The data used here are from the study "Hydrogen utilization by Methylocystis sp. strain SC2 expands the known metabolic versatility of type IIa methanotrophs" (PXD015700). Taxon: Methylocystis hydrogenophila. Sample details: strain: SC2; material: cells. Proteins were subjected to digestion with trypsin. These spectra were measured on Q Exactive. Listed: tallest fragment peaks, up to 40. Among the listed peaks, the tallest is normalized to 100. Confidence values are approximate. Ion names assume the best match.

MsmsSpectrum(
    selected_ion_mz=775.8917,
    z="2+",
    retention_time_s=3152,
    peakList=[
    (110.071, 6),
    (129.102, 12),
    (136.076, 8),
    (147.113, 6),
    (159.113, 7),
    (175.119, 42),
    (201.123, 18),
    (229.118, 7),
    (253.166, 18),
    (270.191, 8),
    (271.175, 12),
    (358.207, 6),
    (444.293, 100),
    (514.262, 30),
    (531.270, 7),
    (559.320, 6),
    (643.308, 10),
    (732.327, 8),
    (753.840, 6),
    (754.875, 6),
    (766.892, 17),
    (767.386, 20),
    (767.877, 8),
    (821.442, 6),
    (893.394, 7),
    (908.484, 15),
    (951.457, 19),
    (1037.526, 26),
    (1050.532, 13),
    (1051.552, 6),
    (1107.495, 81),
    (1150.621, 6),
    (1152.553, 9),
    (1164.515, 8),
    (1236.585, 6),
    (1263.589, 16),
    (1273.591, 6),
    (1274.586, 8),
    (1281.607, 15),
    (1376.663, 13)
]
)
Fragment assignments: 136.076 = Y immonium, 175.119 = y1, 253.166 = b2-NH3, 270.191 = b2, 271.175 = y2-NH3, 444.293 = y4, 514.262 = b4, 559.320 = y5, 643.308 = b5, 766.892 = precursor-H2O^2+, 767.386 = precursor-NH3^2+, 893.394 = b7, 908.484 = y8, 1037.526 = y9, 1107.495 = b9, 1152.553 = y10, 1164.515 = b10, 1263.589 = b11, 1281.607 = y11, 1376.663 = b12
Best match: IREDESYVDGVLR
Chance of being right: 99%
Modifications: none
Calculated monoisotopic mass: 1549.7736 Da
Order taken from the database: I1-R2, S6-Y7